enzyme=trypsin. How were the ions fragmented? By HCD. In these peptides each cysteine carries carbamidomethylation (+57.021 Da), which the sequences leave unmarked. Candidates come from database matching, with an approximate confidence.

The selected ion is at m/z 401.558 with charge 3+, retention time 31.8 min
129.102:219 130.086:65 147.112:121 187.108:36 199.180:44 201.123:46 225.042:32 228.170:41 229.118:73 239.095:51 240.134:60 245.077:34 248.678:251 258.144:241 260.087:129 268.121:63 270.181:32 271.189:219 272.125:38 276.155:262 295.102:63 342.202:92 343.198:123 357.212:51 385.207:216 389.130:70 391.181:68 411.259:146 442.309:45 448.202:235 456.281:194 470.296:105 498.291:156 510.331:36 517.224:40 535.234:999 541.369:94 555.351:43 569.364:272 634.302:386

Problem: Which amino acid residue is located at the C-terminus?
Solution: K = lysine.

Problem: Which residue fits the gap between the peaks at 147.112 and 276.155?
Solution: The match is glutamate (E): gap 129.043, residue mass 129.043.

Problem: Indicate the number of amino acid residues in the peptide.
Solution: Residues: 11.

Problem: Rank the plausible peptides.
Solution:
  VKDLIVSGDEK [confident]

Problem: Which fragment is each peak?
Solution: 129.10 (y1-H2O+); 130.09 (y1-NH3+); 147.11 (y1+); 187.11 (int VS); 201.12 (int DL-CO); 228.17 (b2+); 229.12 (int DL); 245.08 (int DE); 258.14 (y2-H2O+); 260.09 (int SGD); 268.12 (y5++); 276.16 (y2+); 342.20 (int DLI); 343.20 (b3+); 357.21 (int KDL); 389.13 (int SGDE); 391.18 (y3+); 448.20 (y4+); 456.28 (b4+); 470.30 (int KDLI); 517.22 (y5-H2O+); 535.23 (y5+); 541.37 (a5+); 569.36 (b5+); 634.30 (y6+)